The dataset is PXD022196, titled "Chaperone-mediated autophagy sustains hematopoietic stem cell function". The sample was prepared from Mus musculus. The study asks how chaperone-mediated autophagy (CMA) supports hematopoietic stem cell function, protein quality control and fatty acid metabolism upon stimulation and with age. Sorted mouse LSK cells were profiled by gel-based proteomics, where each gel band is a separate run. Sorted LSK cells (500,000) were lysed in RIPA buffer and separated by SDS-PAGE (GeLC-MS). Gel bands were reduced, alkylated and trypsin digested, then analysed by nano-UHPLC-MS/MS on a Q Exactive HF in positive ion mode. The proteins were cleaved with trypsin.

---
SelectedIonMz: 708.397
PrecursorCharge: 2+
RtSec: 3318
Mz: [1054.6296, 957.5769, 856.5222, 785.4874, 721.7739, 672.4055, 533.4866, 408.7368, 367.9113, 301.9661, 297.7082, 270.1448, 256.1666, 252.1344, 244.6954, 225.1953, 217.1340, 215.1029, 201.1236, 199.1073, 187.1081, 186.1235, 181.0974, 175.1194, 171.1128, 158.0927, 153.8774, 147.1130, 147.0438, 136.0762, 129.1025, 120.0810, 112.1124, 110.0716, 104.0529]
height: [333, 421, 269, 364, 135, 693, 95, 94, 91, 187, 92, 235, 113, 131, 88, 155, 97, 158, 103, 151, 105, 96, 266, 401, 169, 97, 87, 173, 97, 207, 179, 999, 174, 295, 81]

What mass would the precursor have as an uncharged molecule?
1414.779 Da [(m/z − 1.00728) × 2].

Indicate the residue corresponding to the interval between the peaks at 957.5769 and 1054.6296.
Spacing 97.0527 -> proline (P), residue mass 97.0528.

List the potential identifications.
VDFPTAIGVVLER
How sure: almost certain
Could also be: none

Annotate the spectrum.
120.08  Imm-F
158.09  y1-17
171.11  int. IG
175.12  y1
181.10  int. PT-18
187.11  a2
199.11  int. PT
215.10  b2
252.13  int. PTA-18
256.17  int. GVV
270.14  int. PTA
672.41  y6
785.49  y7
856.52  y8
957.58  y9
1054.63  y10

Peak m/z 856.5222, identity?
The annotation at m/z 856.5222 is y8, which stands for the last 8 residues (AIGVVLER), charge 1+.